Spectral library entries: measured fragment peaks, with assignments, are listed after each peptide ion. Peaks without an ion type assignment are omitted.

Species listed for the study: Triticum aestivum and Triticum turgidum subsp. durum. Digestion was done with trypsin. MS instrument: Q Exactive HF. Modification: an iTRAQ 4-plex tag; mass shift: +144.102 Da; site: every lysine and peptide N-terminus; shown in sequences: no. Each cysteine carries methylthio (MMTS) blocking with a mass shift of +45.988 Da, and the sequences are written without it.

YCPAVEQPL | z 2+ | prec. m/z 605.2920
101.07:77 [imm. Q]
102.05:86 [imm. E]
132.10:51 [y1]
136.08:162 [imm. Y]
145.11:245 [whole tag]
229.15:1000 [y2]
268.17:27 [int(PAV)]
280.18:47 [a1]
308.17:142 [b1]
318.09:34 [int(CPA)]
457.17:160 [b2]
597.26:119 [a4]
625.26:711 [b4]
696.33:87 [a5]
724.33:322 [b5]
853.37:177 [b6]
981.42:78 [b7]
How sure: 99%

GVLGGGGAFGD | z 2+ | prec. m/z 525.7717
120.08:1000 [imm. F]
134.04:185 [y1]
145.11:327 [whole tag]
173.06:51 [y2-H2O]
191.07:167 [y2]
273.20:55 [a2]
301.20:208 [b2]
338.13:53 [y3]
414.28:170 [b3]
471.31:69 [b4]
585.34:119 [b6]
642.37:774 [b7]
685.41:143 [a8]
713.40:647 [b8]
How sure: 99%

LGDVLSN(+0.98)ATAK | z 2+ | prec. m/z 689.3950
145.11:156 [whole tag]
230.20:28 [a1]
258.19:41 [b1]
291.21:125 [y1]
362.25:70 [y2]
430.24:384 [b3]
463.30:71 [y3]
501.31:12 [a4]
516.33:28 [y4-H2O]
529.31:161 [b4]
534.33:299 [y4]
642.39:91 [b5]
649.36:134 [y5]
729.42:25 [b6]
736.39:170 [y6]
844.45:72 [b7]
849.48:80 [y7]
948.55:101 [y8]
1120.59:73 [y10]
1377.78:1000 [prec]
How sure: 99%

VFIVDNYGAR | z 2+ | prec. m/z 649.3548
120.08:117 [imm. F]
136.08:221 [imm. Y]
175.12:332 [y1]
216.18:165 [a1]
244.18:266 [b1]
391.25:180 [b2]
504.33:143 [b3]
563.26:96 [y5-NH3]
580.28:442 [y5]
695.31:179 [y6]
794.38:302 [y7]
907.47:522 [y8]
1054.53:1000 [y9]
How sure: 99%

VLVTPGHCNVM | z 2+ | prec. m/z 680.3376
110.07:841 [imm. H]
145.11:430 [whole tag]
216.18:162 [a1]
244.18:277 [b1]
357.26:222 [b2]
428.33:86 [a3]
456.33:311 [b3]
499.25:168 [b8(2+)]
539.36:193 [b4-H2O]
555.18:94 [int(PGHCN)]
557.37:269 [b4]
605.81:135 [b10(2+)]
711.44:410 [b6]
803.30:179 [y7]
848.51:512 [b7]
1111.55:1000 [b9]
How sure: 99%